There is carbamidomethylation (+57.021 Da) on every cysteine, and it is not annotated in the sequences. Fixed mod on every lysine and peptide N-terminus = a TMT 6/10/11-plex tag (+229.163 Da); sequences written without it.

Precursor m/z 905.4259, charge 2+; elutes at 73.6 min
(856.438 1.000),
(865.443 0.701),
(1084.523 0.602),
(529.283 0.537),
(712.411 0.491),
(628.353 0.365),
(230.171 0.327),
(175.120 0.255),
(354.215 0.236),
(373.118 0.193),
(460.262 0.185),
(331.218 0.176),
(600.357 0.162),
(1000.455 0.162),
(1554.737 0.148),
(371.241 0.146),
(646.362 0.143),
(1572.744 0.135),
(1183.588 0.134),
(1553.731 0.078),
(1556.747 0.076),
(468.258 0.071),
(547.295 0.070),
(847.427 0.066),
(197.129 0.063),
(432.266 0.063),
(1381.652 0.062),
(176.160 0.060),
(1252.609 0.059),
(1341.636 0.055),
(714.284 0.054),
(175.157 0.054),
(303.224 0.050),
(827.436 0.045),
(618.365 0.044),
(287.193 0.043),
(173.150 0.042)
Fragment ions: y1 +R = 175.120, y3 +PV = 371.241, y6 +INN = 712.411, y7 +D = 827.436, y9 +PC = 1084.523, y10 +V = 1183.588, b1 +T = 331.218, b2 +E = 460.262, y3-NH3 = 354.215, y4-NH3 = 468.258, y11-H3PO4 = 1252.609, y12-H3PO4 = 1381.652, b3-H3PO4 = 529.283, b4-H3PO4 = 628.353, b7-H3PO4 = 1000.455, b10-H3PO4 = 1341.636, a1 = 303.224, a2 = 432.266, precursor-H3PO4^2 = 856.438, int(VP) = 197.129, int(PCD) = 373.118, int(PCDINN) = 714.284, tag ion = 230.171
Putative peptide: TES(+79.97)VPCDINNPVR
How sure: 99%
Modified residues: phosphorylation on S3; Elemental formula: C69[13C]4H122N20[15N]O28PS; Calculated monoisotopic mass: 1808.8331 Da; Mass error: +2.3 ppm; Share of listed intensity explained: 75%; Backbone bonds with an ion: 8 of 12; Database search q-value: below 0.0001; Protein match: Kinase suppressor of Ras 2 (Ksr2, Q3UVC0); Residues: 473-485; Protein's organism: Mus musculus; Residues whose order the peaks leave open: P5-C6, I8-N10, P11-V12

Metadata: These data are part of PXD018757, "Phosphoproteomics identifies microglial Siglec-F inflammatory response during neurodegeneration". Material from Mus musculus was analysed. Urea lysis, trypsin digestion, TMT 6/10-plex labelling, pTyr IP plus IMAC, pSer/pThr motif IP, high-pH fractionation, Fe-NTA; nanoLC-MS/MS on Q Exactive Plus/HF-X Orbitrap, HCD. The sample: method: TMT labelled, phosphopeptide enrichment, LC-MS/MS. Enzyme: trypsin. These are HCD spectra.